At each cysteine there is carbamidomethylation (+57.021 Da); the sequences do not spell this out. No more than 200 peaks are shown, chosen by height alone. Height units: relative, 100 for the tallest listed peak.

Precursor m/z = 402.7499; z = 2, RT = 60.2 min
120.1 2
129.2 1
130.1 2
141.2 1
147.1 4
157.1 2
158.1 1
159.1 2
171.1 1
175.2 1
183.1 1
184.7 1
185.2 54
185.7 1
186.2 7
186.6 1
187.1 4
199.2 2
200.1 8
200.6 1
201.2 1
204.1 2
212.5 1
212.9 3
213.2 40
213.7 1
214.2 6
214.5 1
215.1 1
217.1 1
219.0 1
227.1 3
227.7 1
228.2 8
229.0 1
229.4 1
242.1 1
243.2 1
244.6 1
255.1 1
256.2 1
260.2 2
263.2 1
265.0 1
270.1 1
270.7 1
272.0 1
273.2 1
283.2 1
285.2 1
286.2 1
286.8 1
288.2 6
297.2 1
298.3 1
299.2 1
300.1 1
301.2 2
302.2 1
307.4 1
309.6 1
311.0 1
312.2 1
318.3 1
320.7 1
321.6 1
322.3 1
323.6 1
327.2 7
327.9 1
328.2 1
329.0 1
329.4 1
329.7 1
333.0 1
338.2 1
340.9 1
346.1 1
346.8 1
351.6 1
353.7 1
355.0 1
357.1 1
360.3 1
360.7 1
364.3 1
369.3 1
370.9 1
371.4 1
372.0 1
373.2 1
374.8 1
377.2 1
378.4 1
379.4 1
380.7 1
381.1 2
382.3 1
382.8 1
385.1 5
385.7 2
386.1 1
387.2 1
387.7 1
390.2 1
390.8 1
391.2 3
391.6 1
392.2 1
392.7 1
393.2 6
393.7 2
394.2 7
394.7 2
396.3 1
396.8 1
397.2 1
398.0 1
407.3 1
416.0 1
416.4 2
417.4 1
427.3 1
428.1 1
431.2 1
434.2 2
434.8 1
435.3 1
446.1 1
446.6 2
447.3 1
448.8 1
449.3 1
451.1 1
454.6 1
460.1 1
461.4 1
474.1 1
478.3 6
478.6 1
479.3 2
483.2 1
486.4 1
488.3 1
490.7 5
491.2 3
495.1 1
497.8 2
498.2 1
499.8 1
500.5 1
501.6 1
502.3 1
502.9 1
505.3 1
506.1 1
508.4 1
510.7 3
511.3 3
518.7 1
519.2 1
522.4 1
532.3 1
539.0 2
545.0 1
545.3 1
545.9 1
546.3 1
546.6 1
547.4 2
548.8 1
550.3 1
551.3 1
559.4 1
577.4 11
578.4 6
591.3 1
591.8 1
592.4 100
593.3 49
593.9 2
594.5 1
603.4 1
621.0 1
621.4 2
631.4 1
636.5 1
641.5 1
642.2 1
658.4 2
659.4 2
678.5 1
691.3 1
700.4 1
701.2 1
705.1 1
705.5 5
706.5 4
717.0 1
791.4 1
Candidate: VINAFLK
Certainty: 90%
Mods: none
Cleavages seen: 4 of 6
Source protein: Tim44-like domain-containing protein (AB1Y20_004912, A0AB34IYE8)
Location: 239-245
Observed mass: 803.485 Da
Order taken from the database: A4-L6
Fragment matches: y1 (147.1), a2 (185.2), b2 (213.2), b3 (327.2), y4 (478.3), y5 (592.4), y5 M+1 (593.3), y6 (705.5)

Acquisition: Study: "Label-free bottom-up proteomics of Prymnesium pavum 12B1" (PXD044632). The sample material stems from Prymnesium parvum. Digestion of the proteins employed trypsin. Instrument and fragmentation method: Orbitrap Fusion, CID. Fragments were measured at unit resolution, so match them within 0.5 m/z.